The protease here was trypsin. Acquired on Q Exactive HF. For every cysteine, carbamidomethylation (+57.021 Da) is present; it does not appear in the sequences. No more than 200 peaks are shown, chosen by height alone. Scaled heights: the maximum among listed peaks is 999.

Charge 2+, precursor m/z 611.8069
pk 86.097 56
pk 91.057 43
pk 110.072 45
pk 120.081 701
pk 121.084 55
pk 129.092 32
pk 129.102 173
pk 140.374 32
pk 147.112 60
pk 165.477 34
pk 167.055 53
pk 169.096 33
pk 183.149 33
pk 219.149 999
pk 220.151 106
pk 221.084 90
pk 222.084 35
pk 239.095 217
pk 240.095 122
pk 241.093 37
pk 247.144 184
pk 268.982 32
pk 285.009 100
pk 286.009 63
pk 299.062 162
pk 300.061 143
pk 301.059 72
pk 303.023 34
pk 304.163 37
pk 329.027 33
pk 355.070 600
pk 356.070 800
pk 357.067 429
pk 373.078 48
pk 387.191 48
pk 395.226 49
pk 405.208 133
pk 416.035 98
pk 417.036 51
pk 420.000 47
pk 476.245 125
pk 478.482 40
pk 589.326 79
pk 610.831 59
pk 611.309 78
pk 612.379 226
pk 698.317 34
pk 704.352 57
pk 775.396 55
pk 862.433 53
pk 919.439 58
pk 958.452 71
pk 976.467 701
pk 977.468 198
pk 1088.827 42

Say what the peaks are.
86.097 [imm. L/I], 120.081 [imm. F], 121.084 [imm. F M+1], 129.102 [y1-H2O], 147.112 [y1], 219.149 [a2], 220.151 [a2 M+1], 247.144 [b2], 304.163 [b3], 387.191 [y4-H2O], 405.208 [y4], 476.245 [y5], 589.326 [y6], 704.352 [y7], 775.396 [y8], 862.433 [y9], 919.439 [y10], 958.452 [y11-H2O], 976.467 [y11], 977.468 [y11 M+1]

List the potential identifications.
FVGGSADLAGSNK
How sure: very high

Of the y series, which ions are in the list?
y1, y4, y5, y6, y7, y8, y9, y10 and y11.